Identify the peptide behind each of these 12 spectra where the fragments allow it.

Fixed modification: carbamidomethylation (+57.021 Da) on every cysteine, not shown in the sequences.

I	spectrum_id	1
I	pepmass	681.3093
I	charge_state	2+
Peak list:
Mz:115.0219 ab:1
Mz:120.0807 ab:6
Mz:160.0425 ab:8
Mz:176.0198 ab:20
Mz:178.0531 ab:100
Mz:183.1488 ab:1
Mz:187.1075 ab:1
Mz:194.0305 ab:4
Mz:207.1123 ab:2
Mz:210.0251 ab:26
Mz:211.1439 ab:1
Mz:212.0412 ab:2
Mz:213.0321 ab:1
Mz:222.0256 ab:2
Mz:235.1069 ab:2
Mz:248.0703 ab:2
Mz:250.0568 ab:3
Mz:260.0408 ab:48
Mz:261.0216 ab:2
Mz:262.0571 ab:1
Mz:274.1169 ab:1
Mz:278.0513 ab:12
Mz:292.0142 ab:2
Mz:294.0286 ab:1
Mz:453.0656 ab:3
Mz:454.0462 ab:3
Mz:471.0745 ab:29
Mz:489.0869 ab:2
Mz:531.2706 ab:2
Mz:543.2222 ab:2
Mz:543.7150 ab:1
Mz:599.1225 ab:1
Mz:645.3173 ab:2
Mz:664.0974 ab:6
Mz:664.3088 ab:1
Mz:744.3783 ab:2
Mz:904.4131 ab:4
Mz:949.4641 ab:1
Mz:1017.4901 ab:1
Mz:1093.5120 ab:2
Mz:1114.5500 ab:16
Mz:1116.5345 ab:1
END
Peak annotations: 248.07 = b(2) | 531.27 = y(4) | 645.32 = y(5) | 744.38 = y(6) | 904.41 = y(7) | 1017.49 = y(8) | 1114.55 = y(9)
Interpretation: SCPLCVNPVCR
Confidence in the match: 90%
Mass error: -0.7 ppm
Bond coverage: 6 of 10
From protein: Ferrochelatase, mitochondrial (FECH, P22830)
Taxon: Homo sapiens
Measured neutral mass: 1360.604 Da

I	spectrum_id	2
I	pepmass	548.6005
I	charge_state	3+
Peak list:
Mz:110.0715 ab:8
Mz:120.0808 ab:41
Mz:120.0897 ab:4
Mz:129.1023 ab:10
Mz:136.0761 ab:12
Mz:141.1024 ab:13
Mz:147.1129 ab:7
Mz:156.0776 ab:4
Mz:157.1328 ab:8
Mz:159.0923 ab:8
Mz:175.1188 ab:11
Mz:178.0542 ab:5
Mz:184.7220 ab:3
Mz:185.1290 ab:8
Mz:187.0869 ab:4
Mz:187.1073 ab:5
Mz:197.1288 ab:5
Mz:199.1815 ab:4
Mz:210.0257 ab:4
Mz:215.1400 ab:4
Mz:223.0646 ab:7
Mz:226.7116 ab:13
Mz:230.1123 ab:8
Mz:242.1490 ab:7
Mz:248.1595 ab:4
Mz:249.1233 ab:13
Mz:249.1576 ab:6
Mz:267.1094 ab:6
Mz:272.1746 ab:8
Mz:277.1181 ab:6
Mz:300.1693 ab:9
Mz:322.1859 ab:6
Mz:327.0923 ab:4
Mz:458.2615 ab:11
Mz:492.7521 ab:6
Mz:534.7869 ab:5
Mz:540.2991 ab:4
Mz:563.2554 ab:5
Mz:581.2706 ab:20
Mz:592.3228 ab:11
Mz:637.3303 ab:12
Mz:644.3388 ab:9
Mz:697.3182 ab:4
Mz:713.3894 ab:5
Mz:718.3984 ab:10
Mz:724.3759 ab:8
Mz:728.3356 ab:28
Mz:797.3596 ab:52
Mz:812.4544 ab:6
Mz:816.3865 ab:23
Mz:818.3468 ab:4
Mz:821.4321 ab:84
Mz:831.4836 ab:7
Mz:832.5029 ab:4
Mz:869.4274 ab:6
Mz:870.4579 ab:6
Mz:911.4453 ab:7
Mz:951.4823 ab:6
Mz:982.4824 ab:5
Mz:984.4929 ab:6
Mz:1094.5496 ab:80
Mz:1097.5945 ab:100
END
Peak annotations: 110.07 = immonium H | 120.08 = immonium F | 129.10 = y(1)-H2O | 147.11 = y(1) | 159.09 = immonium W | 267.11 = b(2) | 458.26 = y(4) | 563.26 = b(5)-H2O | 581.27 = b(5) | 644.34 = y(5) | 728.34 = b(6) | 816.39 = y(7)
Interpretation: HELSNFVGDWPVDK isolated at M+1
Confidence in the match: 99%
Bond coverage: 7 of 13
From protein: NEDD4-binding protein 2 (N4BP2, Q86UW6)
Taxon: Homo sapiens
Measured neutral mass: 1642.780 Da (M+1 peak)

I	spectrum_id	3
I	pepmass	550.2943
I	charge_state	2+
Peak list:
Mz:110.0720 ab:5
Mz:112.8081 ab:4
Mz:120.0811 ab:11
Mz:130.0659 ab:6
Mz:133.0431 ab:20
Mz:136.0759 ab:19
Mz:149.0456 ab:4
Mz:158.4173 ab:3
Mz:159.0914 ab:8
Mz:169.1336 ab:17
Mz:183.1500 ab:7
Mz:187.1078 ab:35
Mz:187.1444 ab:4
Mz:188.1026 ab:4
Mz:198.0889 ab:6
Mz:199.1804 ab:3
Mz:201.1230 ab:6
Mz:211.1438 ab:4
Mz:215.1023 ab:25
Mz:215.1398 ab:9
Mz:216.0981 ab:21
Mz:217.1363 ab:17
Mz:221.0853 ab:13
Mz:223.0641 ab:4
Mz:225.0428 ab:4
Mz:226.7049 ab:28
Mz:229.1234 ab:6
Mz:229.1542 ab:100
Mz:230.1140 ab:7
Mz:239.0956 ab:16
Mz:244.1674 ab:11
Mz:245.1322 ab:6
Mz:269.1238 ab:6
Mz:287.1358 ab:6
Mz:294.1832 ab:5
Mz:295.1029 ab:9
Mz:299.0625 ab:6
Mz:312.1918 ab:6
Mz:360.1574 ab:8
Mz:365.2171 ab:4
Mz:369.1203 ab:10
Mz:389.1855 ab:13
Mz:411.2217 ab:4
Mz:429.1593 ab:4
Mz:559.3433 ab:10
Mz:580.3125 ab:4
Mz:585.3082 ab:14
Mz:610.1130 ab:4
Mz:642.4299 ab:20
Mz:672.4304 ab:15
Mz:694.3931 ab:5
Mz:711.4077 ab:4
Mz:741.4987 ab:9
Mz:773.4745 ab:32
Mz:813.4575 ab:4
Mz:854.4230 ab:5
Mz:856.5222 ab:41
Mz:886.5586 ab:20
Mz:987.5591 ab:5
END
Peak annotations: 133.04 = immonium C(cam) | 188.10 = a(2) | 198.09 = b(2)-H2O | 211.14 = y(2)-H2O | 216.10 = b(2) | 229.15 = y(2) | 269.12 = b(3)-H2O | 287.14 = b(3) | 294.18 = int. PLT-H2O | 312.19 = int. PLT | 389.19 = y(3) | 580.31 = b(6)-H2O | 585.31 = y(5)-H2O | 711.41 = b(7) | 813.46 = y(7)
Interpretation: NTAPLTLCPL
Confidence in the match: 65%
Measured neutral mass: 1098.574 Da

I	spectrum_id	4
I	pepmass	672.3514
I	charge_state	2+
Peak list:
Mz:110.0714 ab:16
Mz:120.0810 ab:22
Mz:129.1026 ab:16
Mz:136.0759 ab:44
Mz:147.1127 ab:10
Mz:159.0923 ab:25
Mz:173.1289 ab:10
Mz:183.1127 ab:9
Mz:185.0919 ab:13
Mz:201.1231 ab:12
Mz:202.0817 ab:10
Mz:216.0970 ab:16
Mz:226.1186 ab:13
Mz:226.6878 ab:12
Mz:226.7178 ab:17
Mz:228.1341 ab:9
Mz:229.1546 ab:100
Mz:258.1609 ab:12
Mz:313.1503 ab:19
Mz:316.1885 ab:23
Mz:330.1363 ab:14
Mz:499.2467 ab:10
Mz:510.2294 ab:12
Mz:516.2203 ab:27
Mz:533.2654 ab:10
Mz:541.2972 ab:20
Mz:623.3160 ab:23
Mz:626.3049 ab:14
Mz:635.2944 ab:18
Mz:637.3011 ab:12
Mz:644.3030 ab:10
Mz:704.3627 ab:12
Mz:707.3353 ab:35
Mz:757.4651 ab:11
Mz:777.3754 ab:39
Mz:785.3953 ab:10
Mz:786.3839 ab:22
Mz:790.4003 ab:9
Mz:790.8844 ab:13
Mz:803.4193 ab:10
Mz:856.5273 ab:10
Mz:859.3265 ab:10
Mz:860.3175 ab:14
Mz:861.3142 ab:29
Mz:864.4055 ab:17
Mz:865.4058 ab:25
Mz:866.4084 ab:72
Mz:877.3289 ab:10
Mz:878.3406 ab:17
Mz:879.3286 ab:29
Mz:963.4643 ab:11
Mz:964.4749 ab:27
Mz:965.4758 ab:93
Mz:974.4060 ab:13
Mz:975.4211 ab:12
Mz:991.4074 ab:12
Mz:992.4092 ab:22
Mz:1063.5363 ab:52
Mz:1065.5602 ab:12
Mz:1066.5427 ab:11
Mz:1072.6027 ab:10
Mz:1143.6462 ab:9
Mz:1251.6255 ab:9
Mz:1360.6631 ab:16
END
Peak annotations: 136.08 = immonium Y | 229.15 = y(2) | 313.15 = int. PQS | 316.19 = y(3) | 510.23 = b(5)-NH3 | 541.30 = y(5) | 623.32 = b(6)-NH3 | 704.36 = y(6) | 785.40 = b(7)-H2O | 786.38 = b(7)-NH3 | 803.42 = b(7)
Interpretation: QNVQGLYPQSPL
Confidence in the match: 65%
Measured neutral mass: 1342.688 Da

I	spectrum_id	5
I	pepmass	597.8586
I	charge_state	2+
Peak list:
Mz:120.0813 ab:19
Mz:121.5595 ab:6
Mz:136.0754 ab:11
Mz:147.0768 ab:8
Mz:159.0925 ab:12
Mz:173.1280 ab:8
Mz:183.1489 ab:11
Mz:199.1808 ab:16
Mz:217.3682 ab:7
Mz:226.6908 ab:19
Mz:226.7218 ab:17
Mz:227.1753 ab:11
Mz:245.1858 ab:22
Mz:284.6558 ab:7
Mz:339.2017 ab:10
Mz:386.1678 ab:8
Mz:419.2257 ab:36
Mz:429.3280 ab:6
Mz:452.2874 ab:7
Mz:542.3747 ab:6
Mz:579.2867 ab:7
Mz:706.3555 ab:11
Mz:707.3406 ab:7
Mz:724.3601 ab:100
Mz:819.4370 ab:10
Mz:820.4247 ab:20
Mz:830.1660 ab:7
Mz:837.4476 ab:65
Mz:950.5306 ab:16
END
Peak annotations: 227.18 = y(2)-H2O | 245.19 = y(2) | 339.20 = int. PIQ | 386.17 = b(3) | 452.29 = int. PIQI | 706.36 = b(6)-H2O | 707.34 = b(6)-NH3 | 724.36 = b(6) | 819.44 = b(7)-H2O | 820.42 = b(7)-NH3 | 837.45 = b(7) | 950.53 = b(8)
Interpretation: QQEPIQILLI
Confidence in the match: 85%
Mass error: +0.6 ppm
Bond coverage: 4 of 9
From protein: SCY1-like protein 2 (SCYL2, Q6P3W7)
Taxon: Homo sapiens
Measured neutral mass: 1193.703 Da

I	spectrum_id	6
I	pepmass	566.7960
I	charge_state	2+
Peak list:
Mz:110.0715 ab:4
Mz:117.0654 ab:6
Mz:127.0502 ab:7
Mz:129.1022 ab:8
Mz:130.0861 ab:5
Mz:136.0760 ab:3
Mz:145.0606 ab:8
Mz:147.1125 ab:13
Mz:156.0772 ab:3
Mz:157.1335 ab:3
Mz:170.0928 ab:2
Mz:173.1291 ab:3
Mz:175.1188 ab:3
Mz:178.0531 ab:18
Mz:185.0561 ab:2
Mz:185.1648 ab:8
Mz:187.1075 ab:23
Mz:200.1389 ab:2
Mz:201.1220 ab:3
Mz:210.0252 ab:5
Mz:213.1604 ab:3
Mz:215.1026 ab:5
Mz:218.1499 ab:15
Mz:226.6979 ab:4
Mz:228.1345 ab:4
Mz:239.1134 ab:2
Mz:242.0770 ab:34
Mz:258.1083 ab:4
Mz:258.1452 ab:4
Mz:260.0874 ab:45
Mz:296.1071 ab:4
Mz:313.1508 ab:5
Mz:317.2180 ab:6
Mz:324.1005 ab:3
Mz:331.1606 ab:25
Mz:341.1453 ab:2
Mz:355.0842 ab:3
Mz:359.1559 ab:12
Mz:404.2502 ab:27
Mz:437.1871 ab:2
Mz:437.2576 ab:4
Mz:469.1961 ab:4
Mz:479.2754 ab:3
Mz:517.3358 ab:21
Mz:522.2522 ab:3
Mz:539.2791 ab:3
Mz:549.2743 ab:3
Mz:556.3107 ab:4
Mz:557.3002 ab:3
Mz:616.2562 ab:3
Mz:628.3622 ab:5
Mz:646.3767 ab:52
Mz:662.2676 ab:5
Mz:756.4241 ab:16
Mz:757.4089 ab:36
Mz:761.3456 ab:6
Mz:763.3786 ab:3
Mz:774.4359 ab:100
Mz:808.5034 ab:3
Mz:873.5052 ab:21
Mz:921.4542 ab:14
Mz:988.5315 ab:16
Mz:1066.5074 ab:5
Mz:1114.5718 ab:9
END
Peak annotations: 129.10 = y(1)-H2O | 130.09 = y(1)-NH3 | 147.11 = y(1) | 258.11 = int. EQ | 258.15 = y(2)-H2O | 331.16 = a(3) | 341.15 = b(3)-H2O | 359.16 = b(3) | 404.25 = y(3) | 517.34 = y(4) | 616.26 = b(5) | 628.36 = y(5)-H2O | 646.38 = y(5) | 756.42 = y(6)-H2O | 757.41 = y(6)-NH3 | 774.44 = y(6)
Interpretation: QTEQELKEK
Confidence in the match: 99%
Mass error: +0.2 ppm
Bond coverage: 5 of 8
From protein: Structural maintenance of chromosomes protein 4 (SMC4, Q9NTJ3)
Taxon: Homo sapiens
Measured neutral mass: 1131.577 Da

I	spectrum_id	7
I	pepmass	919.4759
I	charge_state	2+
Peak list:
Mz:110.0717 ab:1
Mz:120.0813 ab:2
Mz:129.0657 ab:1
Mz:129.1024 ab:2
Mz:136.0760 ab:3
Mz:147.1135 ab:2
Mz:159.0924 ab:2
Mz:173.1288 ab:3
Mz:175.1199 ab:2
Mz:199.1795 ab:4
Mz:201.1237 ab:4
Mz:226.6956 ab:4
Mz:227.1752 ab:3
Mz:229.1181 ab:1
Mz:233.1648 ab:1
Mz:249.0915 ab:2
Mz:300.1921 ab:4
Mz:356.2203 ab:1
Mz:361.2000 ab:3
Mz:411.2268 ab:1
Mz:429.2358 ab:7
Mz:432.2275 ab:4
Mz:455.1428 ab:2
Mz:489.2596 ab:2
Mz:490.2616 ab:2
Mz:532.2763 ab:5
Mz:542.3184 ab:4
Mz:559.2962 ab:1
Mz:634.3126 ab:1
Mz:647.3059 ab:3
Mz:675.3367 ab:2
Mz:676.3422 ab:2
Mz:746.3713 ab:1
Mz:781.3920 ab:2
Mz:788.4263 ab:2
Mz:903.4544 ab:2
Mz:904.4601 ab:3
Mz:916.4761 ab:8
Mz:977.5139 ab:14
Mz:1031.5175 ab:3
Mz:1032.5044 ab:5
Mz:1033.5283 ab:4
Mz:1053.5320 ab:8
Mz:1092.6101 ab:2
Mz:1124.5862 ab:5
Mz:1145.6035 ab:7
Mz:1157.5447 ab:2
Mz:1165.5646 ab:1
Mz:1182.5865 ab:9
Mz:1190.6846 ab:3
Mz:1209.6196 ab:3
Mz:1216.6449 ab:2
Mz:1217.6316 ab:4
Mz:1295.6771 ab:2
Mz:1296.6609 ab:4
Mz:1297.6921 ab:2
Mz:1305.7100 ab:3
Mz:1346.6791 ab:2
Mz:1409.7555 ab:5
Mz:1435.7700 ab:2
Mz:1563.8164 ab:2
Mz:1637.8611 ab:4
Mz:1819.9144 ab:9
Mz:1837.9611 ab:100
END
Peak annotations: no ion series assigned
Interpretation: none found
Measured neutral mass: 1836.937 Da

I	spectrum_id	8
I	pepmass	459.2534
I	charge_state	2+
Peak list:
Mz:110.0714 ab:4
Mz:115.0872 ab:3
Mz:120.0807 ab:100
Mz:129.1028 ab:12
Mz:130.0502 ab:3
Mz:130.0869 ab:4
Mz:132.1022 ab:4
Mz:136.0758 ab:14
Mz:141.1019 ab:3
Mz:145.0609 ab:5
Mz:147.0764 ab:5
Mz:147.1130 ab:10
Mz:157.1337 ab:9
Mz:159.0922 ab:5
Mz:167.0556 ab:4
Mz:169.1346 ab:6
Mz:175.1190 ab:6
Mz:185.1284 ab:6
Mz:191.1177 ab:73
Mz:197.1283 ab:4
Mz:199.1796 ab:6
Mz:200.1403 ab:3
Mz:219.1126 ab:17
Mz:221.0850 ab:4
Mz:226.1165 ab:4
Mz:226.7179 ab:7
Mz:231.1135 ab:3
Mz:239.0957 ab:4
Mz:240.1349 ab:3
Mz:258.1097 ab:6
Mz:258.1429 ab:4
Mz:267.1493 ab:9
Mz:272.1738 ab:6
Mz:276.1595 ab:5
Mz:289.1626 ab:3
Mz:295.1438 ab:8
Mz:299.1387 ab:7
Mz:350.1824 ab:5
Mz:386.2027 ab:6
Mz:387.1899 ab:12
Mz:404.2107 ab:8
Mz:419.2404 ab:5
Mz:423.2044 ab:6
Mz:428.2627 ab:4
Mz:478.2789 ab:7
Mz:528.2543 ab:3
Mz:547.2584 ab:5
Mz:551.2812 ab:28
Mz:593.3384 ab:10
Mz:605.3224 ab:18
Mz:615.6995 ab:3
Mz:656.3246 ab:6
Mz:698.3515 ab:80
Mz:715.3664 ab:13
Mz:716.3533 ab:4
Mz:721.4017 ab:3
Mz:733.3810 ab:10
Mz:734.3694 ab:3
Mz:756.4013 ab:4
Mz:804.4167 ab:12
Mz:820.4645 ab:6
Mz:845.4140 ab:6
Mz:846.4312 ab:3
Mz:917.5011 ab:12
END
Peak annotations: 120.08 = immonium F | 157.13 = a(2) | 159.09 = immonium W | 175.12 = y(1) | 185.13 = b(2) | 272.17 = y(2) | 419.24 = y(3) | 605.32 = y(4) | 716.35 = y(5)-NH3 | 733.38 = y(5) | 804.42 = y(6) | 917.50 = precursor
Interpretation: LAQWFPR
Confidence in the match: 95%
Mass error: +0.4 ppm
Bond coverage: 6 of 6
From protein: CDGSH iron-sulfur domain-containing protein 3, mitochondrial (CISD3, P0C7P0)
Taxon: Homo sapiens
Measured neutral mass: 916.492 Da

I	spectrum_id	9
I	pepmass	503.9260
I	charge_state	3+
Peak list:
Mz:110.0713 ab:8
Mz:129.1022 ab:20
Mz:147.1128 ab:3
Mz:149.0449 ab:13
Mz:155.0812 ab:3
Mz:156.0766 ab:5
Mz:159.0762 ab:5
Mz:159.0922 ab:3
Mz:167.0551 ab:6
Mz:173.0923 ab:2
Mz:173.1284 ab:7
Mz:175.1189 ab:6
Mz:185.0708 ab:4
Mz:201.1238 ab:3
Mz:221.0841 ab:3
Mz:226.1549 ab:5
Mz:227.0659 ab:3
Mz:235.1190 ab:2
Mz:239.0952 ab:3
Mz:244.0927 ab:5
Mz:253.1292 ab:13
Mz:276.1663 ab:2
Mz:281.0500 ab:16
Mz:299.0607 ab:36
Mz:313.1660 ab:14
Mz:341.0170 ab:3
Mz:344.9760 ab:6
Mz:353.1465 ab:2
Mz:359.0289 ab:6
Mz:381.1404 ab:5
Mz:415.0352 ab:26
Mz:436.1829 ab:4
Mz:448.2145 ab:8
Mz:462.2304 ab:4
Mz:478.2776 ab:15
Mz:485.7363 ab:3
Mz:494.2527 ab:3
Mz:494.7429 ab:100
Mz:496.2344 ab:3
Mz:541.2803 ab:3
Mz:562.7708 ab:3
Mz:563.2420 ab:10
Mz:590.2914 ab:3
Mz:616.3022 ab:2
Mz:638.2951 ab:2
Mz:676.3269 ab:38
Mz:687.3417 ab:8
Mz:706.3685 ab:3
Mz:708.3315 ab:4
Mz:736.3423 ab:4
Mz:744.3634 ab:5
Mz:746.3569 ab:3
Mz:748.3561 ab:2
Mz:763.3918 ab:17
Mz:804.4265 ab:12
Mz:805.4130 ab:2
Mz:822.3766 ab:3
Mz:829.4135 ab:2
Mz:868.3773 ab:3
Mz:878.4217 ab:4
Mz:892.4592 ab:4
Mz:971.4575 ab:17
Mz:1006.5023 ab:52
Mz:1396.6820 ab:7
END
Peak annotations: 175.12 = y(1) | 462.23 = y(4) | 562.77 = y(11)++ | 590.29 = y(5) | 616.30 = b(13)-NH3++ | 687.34 = y(6) | 744.36 = y(7) | 805.41 = b(9)-H2O | 1396.68 = y(14)
Interpretation: LGSKPEGPGPQAESR
Confidence in the match: 90%
Mass error: -1.4 ppm
Bond coverage: 7 of 14
From protein: Protein PRRC2A (PRRC2A, P48634)
Taxon: Homo sapiens
Measured neutral mass: 1508.756 Da

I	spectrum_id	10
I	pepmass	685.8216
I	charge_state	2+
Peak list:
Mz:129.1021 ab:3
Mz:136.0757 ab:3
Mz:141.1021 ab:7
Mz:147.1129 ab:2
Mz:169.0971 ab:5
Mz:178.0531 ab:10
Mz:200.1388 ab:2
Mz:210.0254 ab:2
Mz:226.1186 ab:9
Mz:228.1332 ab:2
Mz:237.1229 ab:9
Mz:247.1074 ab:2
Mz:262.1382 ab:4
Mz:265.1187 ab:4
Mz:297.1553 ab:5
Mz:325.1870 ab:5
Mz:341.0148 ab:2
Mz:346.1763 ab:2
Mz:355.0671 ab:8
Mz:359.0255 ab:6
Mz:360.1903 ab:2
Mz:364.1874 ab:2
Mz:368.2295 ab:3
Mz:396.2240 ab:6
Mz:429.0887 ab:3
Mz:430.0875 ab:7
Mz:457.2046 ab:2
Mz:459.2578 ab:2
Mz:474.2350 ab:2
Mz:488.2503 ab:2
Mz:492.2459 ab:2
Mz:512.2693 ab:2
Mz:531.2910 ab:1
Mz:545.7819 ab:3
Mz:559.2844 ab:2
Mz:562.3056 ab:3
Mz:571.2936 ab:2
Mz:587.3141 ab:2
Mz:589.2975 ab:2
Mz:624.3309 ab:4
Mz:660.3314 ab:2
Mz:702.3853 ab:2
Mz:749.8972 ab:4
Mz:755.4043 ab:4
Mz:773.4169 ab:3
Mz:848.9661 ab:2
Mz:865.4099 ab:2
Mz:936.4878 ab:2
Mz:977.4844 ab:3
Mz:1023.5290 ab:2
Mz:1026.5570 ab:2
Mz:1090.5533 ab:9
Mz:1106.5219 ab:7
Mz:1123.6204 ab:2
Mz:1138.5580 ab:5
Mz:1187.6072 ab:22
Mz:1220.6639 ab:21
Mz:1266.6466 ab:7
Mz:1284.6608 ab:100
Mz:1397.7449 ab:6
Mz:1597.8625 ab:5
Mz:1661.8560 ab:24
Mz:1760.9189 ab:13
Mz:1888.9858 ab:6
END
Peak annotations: 129.10 = y(1)-H2O | 136.08 = immonium Y | 147.11 = y(1) | 237.12 = a(2) | 247.11 = b(2)-H2O | 265.12 = b(2) | 977.48 = y(9) | 1106.52 = y(10)
Interpretation: TYEDSTVAEVEK
Confidence in the match: 50%
Measured neutral mass: 1369.629 Da

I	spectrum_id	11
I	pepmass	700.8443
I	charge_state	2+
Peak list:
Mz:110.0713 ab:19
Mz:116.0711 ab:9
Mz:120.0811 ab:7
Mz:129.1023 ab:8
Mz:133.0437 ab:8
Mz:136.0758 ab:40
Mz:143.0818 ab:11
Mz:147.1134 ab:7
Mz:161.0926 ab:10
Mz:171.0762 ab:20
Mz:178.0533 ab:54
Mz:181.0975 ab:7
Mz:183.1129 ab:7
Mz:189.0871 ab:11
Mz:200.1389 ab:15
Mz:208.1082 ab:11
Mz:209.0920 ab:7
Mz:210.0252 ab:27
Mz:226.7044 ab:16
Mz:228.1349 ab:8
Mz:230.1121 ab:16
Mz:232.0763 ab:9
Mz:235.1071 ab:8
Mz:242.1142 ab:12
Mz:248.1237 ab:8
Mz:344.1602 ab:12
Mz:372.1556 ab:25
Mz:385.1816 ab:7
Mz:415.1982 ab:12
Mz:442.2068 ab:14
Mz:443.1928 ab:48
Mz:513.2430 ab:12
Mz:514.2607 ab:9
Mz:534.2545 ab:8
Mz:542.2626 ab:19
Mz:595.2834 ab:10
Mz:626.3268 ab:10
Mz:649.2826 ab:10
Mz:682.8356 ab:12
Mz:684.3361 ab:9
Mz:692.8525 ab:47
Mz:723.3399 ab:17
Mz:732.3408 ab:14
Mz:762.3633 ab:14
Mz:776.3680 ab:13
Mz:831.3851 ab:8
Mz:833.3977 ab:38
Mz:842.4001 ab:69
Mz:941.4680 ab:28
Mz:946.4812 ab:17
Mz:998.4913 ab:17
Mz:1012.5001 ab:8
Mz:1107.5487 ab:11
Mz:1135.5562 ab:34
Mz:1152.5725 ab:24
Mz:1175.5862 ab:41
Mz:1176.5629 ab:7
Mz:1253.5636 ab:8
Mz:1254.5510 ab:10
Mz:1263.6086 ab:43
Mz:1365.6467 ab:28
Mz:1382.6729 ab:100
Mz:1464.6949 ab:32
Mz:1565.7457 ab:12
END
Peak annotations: 110.07 = immonium H | 136.08 = immonium Y | 208.11 = b(2)-H2O | 209.09 = b(2)-NH3 | 230.11 = y(2)-H2O | 248.12 = y(2) | 372.16 = b(3)-NH3 | 385.18 = y(3) | 442.21 = y(4) | 443.19 = b(4)-NH3 | 513.24 = y(5) | 542.26 = b(5)-NH3 | 626.33 = y(6) | 842.40 = y(8) | 941.47 = y(9) | 998.49 = b(10)-H2O | 1012.50 = y(10) | 1135.56 = b(11)-H2O | 1175.59 = y(11) | 1263.61 = b(12)-H2O
Interpretation: QPYAVSELAGHQT
Confidence in the match: 99%
Mass error: +0.6 ppm
Bond coverage: 9 of 12
From protein: Large ribosomal subunit protein uL4 (RPL4, P36578)
Taxon: Homo sapiens
Measured neutral mass: 1399.674 Da

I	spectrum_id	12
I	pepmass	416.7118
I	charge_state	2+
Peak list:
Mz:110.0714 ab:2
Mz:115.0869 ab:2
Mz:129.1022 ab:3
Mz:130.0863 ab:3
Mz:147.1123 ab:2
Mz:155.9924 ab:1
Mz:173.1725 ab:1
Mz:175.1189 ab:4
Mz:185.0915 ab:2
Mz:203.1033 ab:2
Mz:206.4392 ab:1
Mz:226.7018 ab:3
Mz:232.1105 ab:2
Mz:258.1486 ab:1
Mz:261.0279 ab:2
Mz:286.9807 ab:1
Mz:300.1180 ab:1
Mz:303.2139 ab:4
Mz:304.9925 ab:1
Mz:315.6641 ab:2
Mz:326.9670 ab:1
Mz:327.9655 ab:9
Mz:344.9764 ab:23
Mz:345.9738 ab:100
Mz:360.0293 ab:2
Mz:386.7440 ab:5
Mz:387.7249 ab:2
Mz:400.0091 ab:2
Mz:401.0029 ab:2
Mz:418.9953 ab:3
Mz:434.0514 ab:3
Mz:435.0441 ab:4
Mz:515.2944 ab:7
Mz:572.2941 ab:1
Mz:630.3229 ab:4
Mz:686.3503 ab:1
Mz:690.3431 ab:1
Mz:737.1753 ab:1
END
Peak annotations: 129.10 = y(1)-H2O | 130.09 = y(1)-NH3 | 147.11 = y(1) | 185.09 = b(2)-H2O | 203.10 = b(2) | 258.15 = y(4)++ | 300.12 = b(3)-H2O | 303.21 = y(2) | 315.66 = y(5)++ | 515.29 = y(4) | 630.32 = y(5)
Interpretation: TTDDPRK
Confidence in the match: 50%
Measured neutral mass: 831.409 Da

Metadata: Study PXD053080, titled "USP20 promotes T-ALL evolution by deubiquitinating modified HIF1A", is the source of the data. Source organism: Homo sapiens. The protease used was trypsin. The peptides were measured on Orbitrap Exploris 480. Fragments with a clear isotope pattern were recalculated as singly charged ions.